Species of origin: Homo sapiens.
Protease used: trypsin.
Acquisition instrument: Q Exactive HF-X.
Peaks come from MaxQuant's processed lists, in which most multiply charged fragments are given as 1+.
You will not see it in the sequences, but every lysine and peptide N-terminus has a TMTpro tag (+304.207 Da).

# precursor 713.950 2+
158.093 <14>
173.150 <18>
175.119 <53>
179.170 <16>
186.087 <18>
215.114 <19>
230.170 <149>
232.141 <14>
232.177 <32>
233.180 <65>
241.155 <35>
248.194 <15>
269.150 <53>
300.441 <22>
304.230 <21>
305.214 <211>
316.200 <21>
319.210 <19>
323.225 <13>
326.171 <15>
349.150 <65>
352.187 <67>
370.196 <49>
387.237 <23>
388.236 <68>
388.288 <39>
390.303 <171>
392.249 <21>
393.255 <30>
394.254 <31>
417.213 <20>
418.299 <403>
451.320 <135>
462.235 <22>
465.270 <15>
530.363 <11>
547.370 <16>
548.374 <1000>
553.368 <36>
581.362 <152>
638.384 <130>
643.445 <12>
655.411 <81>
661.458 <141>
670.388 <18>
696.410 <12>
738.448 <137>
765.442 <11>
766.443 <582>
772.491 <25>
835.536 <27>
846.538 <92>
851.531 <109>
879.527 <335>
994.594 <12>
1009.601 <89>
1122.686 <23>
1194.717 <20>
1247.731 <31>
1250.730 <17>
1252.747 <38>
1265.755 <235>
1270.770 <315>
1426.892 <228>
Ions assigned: {"451.320": "y1 +K", "548.374": "y2 +P", "661.458": "y3 +L", "846.538": "y5 +GQ", "1009.601": "y6 +Y", "418.299": "b1 +L", "581.362": "b2 +Y", "638.384": "b3 +G", "766.443": "b4 +Q", "879.527": "b5 +L", "530.363": "y2-H2O", "643.445": "y3-H2O", "772.491": "y4-NH3", "390.303": "a1", "553.368": "a2", "738.448": "a4", "851.531": "a5", "1426.892": "parent", "158.093": "internal GQ-CO", "186.087": "internal GQ", "349.150": "internal YGQ", "462.235": "internal YGQL", "305.214": "whole tag"}
ID: LYGQLPK - 0.99
Modified residues: only the fixed ones
Species: Homo sapiens
Neutral mass: 1425.885 Da
Termini: one end was not made by the enzyme
Residues the ladder does not order: none